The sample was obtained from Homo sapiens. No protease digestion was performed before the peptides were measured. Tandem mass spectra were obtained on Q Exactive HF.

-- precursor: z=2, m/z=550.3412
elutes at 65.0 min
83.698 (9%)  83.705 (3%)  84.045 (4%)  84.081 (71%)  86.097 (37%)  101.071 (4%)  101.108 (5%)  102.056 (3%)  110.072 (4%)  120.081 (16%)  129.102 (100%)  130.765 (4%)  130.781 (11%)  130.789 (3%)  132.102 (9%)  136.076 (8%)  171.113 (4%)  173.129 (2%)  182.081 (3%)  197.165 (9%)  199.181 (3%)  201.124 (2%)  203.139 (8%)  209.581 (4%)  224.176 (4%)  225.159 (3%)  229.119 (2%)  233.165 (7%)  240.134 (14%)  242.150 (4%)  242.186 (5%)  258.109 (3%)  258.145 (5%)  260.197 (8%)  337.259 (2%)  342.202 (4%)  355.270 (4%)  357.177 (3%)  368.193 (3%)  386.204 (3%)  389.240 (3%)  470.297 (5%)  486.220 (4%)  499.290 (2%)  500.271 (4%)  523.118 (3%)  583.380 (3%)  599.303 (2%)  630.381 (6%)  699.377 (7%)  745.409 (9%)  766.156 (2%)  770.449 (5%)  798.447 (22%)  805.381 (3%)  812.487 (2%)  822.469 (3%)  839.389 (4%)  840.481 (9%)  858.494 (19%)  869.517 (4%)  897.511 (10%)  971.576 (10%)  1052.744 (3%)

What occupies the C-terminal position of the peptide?
Residue: leucine or isoleucine (L/I).

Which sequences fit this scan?
* KLIDIQEKI (prob. 0.99)

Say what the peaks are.
imm E-18 84.045
imm K-17 84.081
imm L/I 86.097
imm Q 101.071
a1 101.108
imm E 102.056
y1 132.102
b2-18 224.176
b2-17 225.159
b2 242.186
y2 260.197
b3-18 337.259
int LID 342.202
b3 355.270
int DIQ 357.177
int QEK-18 368.193
int QEK 386.204
y3 389.240
b4 470.297
int DIQE 486.220
y4-18 499.290
y4-17 500.271
b5 583.380
y5 630.381
y6 745.409
a7 812.487
b7-18 822.469
b7 840.481
y7 858.494
y8 971.576